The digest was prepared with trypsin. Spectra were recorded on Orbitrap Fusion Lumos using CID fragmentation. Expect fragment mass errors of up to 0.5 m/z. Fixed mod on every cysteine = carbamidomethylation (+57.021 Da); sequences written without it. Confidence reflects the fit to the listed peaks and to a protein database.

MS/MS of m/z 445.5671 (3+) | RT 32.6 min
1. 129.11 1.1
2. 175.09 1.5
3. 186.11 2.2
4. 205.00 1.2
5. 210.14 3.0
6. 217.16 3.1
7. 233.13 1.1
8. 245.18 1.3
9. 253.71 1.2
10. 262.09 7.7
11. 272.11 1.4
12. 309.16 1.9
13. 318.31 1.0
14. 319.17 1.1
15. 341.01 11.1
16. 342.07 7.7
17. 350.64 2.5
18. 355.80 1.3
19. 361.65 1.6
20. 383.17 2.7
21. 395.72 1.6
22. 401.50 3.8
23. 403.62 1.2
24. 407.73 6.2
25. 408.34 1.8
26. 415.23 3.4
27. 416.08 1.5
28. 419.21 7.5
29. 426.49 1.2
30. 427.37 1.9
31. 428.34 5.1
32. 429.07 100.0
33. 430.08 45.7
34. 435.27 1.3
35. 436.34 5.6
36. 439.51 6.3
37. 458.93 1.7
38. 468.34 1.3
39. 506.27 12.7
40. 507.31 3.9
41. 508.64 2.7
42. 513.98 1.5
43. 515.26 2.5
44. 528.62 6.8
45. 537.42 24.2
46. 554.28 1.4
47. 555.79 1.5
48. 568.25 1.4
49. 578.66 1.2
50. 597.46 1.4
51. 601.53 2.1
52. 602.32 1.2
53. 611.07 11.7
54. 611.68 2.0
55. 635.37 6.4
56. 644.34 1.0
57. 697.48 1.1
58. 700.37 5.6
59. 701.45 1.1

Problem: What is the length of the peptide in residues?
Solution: 13 residues in total.

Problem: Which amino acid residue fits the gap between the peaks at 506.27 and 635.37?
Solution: Delta = 129.10; match: glutamate (E) (residue mass 129.04).

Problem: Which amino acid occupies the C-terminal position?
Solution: R, arginine.

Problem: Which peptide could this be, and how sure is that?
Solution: GGFGKPGVESPFR (0.99)

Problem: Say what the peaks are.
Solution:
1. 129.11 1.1 [none]
2. 175.09 1.5 [none]
3. 186.11 2.2 [none]
4. 205.00 1.2 [none]
5. 210.14 3.0 [y3++]
6. 217.16 3.1 [none]
7. 233.13 1.1 [none]
8. 245.18 1.3 [none]
9. 253.71 1.2 [none]
10. 262.09 7.7 [b3+]
11. 272.11 1.4 [none]
12. 309.16 1.9 [none]
13. 318.31 1.0 [none]
14. 319.17 1.1 [none]
15. 341.01 11.1 [none]
16. 342.07 7.7 [none]
17. 350.64 2.5 [b8++]
18. 355.80 1.3 [none]
19. 361.65 1.6 [none]
20. 383.17 2.7 [none]
21. 395.72 1.6 [none]
22. 401.50 3.8 [none]
23. 403.62 1.2 [none]
24. 407.73 6.2 [none]
25. 408.34 1.8 [none]
26. 415.23 3.4 [b9++]
27. 416.08 1.5 [none]
28. 419.21 7.5 [y3+]
29. 426.49 1.2 [none]
30. 427.37 1.9 [none]
31. 428.34 5.1 [none]
32. 429.07 100.0 [b5-H2O+]
33. 430.08 45.7 [none]
34. 435.27 1.3 [none]
35. 436.34 5.6 [none]
36. 439.51 6.3 [none]
37. 458.93 1.7 [none]
38. 468.34 1.3 [none]
39. 506.27 12.7 [y4+]
40. 507.31 3.9 [none]
41. 508.64 2.7 [none]
42. 513.98 1.5 [none]
43. 515.26 2.5 [none]
44. 528.62 6.8 [none]
45. 537.42 24.2 [y10++]
46. 554.28 1.4 [none]
47. 555.79 1.5 [none]
48. 568.25 1.4 [none]
49. 578.66 1.2 [none]
50. 597.46 1.4 [none]
51. 601.53 2.1 [none]
52. 602.32 1.2 [none]
53. 611.07 11.7 [y11++]
54. 611.68 2.0 [none]
55. 635.37 6.4 [y5+]
56. 644.34 1.0 [none]
57. 697.48 1.1 [none]
58. 700.37 5.6 [b8+]
59. 701.45 1.1 [b8+ isotope]

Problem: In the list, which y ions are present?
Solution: y3, y4, y5, y10 and y11.

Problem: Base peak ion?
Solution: Peak m/z 429.07 -> b5-H2O+: the first 5 residues (GGFGK), charge 1+ after loss of water.

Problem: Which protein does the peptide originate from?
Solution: Glutamine--tRNA ligase (H641_09418, U1F825), residues 133 to 145 (not unique: other genes encoding it, 1).

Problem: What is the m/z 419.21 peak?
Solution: mz=419.21; ion=y3+; description=the last 3 residues (PFR), charge 1+